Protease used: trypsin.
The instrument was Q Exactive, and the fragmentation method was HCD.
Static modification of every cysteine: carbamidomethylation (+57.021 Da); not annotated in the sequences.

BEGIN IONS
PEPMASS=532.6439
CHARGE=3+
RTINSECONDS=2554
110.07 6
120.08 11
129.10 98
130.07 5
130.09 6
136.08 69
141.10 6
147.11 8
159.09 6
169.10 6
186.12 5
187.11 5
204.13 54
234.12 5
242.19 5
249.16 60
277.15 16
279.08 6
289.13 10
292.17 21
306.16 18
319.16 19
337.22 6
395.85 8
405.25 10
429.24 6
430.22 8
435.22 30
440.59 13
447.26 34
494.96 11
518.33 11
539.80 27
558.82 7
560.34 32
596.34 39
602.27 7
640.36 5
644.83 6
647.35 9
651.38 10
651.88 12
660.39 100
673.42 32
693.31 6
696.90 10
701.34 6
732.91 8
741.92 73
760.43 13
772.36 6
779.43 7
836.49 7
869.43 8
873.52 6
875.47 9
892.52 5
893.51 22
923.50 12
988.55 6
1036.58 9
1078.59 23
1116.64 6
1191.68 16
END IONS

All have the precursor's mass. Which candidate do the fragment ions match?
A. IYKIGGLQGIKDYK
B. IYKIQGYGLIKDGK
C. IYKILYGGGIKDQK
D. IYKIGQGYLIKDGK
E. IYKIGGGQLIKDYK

D, IYKIGQGYLIKDGK. How many b and y ions does each candidate match? 11 for A, 20 for B, 10 for C, 22 for D and 10 for E.

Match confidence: very high
Fragment assignments: y1 = 147.11, y2 = 204.13, y3 = 319.16, y4 = 447.26, y5 = 560.34, y6 = 673.42, y6(2+) = 337.22, y7 = 836.49, y8 = 893.51, y10 = 1078.59, y10(2+) = 539.80, y11 = 1191.68, y11(2+) = 596.34, y12(2+) = 660.39, y12(3+) = 440.59, y13(2+) = 741.92, b2 = 277.15, b3 = 405.25, b4 = 518.33, b7 = 760.43, b8 = 923.50, b9 = 1036.58, b12(2+) = 696.90, y1-H2O = 129.10, y1-NH3 = 130.09, y2-H2O = 186.12, y2-NH3 = 187.11, y4-H2O = 429.24, y12-H2O(2+) = 651.38, y12-NH3(2+) = 651.88, y13-H2O(2+) = 732.91, a2 = 249.16, internal KI = 242.19, internal YK = 292.17, imm. Y = 136.08